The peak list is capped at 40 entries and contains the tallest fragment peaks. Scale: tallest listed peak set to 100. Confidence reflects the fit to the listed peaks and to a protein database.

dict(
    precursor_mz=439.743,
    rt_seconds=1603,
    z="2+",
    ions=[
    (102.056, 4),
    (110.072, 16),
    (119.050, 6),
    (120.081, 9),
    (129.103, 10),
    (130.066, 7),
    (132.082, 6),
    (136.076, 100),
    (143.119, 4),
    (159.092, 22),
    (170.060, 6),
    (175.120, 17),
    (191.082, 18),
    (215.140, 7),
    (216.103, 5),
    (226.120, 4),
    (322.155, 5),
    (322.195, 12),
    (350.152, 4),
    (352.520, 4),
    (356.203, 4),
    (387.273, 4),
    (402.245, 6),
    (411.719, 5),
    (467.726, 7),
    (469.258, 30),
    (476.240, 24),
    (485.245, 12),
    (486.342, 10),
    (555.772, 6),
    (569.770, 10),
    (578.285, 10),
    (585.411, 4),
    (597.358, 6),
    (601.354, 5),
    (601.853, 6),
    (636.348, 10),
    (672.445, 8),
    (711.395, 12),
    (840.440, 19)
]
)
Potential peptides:
- ELSFLNR	85%
- something unlisted	15%
Modified residues: none | Chemical formula: C39H63N11O12 | Explained intensity: 11% | Bond coverage: 3 of 6 | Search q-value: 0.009 | Neutral mass: 877.471 Da | Stretches of unproven order: E1-L2, S3-F4, L5-N6
Annotated peaks: a1 102.056; imm(F) 120.081; y1 175.120; a2 215.140; y3 402.245; y5 636.348

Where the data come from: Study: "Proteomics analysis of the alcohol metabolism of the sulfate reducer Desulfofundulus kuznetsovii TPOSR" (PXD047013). The sample was taken from Desulfofundulus sp. TPOSR. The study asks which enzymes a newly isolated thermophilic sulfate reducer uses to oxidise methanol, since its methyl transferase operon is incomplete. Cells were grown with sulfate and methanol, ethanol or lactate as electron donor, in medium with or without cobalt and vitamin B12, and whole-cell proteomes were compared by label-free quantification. Recorded for this sample: strain: TPOSR (DSM 110707); genome: GCF_011393055.1; material: cells; treatment: lactate (20 mM) as electron donor; time: mid-exponential phase. Digestion: trypsin. Measured on Orbitrap Exploris 480 (HCD).